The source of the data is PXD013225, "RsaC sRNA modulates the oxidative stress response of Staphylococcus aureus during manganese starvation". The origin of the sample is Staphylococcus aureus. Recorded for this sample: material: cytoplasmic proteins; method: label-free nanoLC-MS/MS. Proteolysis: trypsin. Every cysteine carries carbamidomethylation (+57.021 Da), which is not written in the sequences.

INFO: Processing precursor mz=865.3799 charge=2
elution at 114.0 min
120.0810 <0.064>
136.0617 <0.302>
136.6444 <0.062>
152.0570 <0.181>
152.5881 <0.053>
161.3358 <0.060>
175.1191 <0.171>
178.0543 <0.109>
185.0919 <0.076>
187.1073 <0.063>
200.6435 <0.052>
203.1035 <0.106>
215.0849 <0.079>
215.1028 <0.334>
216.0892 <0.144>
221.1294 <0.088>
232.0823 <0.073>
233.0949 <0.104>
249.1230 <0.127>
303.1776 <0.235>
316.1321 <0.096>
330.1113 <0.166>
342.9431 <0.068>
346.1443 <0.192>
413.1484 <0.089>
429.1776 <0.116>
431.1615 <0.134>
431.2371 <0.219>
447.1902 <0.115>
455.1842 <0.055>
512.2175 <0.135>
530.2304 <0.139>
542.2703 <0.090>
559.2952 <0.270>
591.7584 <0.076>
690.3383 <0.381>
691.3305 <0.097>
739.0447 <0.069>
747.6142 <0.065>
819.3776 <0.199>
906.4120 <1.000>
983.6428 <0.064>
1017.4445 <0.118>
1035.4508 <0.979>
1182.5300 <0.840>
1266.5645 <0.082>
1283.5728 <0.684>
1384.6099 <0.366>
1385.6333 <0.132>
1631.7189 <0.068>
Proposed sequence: VDMTTFESEMQQQR (very strong, 99%)
PTMs: none
Calculated monoisotopic mass: 1728.7447 Da
Intensity explained: 75%
Taxon: Staphylococcus aureus
Order not fixed by the main ion series: V1-D2
Peak identities:
* 120.0810 = imm(F)
* 175.1191 = y1+
* 185.0919 = internal-TT-H2O
* 187.1073 = a2+
* 203.1035 = internal-TT
* 215.0849 = internal-MT-H2O
* 215.1028 = b2+
* 221.1294 = internal-TF-CO
* 233.0949 = internal-MT
* 249.1230 = internal-TF
* 303.1776 = y2+
* 346.1443 = b3+
* 429.1776 = b4-H2O+
* 431.2371 = y3+
* 447.1902 = b4+
* 530.2304 = b5-H2O+
* 542.2703 = y4-NH3+
* 559.2952 = y4+
* 591.7584 = y9++
* 690.3383 = y5+
* 819.3776 = y6+
* 906.4120 = y7+
* 1017.4445 = y8-H2O+
* 1035.4508 = y8+
* 1182.5300 = y9+
* 1283.5728 = y10+
* 1384.6099 = y11+